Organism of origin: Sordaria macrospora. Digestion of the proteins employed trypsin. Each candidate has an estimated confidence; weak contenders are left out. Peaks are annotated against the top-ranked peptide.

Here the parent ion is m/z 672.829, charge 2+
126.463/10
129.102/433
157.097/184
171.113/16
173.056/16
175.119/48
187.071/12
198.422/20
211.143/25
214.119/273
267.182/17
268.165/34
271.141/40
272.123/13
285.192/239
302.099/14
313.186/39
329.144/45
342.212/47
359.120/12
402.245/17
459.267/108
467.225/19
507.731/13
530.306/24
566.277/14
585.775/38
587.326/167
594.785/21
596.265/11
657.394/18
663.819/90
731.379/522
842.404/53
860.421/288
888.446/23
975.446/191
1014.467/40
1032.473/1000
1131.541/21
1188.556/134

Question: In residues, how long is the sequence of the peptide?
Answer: Its length is 16 residues.

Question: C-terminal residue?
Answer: R (arginine).

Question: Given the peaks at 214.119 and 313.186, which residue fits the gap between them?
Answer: The interval measures 99.067 and matches valine (V), residue mass 99.068.

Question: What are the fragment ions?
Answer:
175.119  y1 +R
402.245  y4 +GGI
459.267  y5 +G
530.306  y6 +A
587.326  y7 +G
731.379  y9 +GS
860.421  y10 +E
975.446  y11 +D
1032.473  y12 +G
1131.541  y13 +V
566.277  y13^2+
1188.556  y14 +G
594.785  y14^2+
157.097  b2 +GV
214.119  b3 +G
313.186  b4 +V
842.404  y10-18
1014.467  y12-18
507.731  y12-18^2+
585.775  y14-18^2+
467.225  b6-18
596.265  b7-18
129.102  a2
285.192  a4
663.819  prec-18^2+
171.113  internal GI
173.056  internal GD
187.071  internal EG
272.123  internal VGD
302.099  internal GDE
329.144  internal GVGD
359.120  internal GDEG

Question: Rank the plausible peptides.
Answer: GVGVGDEGSGAGGGIR
Confidence: 99%

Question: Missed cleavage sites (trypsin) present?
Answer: No missed cleavages.

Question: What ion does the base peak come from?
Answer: For m/z 1032.473, the assignment is y12: the last 12 residues (GDEGSGAGGGIR), charge 1+.